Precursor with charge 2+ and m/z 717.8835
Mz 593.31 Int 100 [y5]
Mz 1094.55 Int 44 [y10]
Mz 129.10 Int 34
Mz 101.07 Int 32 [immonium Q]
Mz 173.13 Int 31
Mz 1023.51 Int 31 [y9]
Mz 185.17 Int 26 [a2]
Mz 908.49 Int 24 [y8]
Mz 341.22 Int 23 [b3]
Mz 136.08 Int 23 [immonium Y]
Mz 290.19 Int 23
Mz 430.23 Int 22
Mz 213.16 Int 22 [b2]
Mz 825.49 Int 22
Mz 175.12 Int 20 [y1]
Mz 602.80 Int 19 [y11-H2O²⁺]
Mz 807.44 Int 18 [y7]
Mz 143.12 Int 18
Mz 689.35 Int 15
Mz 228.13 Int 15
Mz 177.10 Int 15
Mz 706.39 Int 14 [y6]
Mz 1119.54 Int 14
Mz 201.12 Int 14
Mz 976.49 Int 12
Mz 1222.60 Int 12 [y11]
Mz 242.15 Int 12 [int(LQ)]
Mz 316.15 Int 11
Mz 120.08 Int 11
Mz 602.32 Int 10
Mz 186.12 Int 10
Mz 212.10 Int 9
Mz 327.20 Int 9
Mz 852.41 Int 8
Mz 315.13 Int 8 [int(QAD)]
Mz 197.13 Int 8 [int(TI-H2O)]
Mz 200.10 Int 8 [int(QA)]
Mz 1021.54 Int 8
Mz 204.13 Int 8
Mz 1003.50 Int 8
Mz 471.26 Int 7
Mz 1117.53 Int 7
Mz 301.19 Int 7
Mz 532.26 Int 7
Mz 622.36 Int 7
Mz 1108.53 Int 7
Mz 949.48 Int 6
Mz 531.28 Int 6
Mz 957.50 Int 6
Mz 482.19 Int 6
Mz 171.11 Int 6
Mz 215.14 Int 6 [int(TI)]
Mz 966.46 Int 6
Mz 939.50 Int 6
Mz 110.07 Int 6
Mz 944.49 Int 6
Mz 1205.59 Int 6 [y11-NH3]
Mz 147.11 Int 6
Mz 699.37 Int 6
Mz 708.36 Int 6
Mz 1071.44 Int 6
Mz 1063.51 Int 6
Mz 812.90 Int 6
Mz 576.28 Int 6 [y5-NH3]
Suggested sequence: VLQADTTIPGTYR 99%
PTMs: none; Elemental formula: C63H103N17O21; Bonds covered: 8 of 12; Measured neutral mass: 1433.752 Da; Order not fixed by the main ion series: V1-L2, P9-Y12

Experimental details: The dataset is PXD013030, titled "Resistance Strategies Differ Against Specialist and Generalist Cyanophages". Conditions of this sample: organism: Synechococcus; treatment: cyanophage infection. Proteolytic enzyme: trypsin. Instrument: Q Exactive (fragmentation by HCD).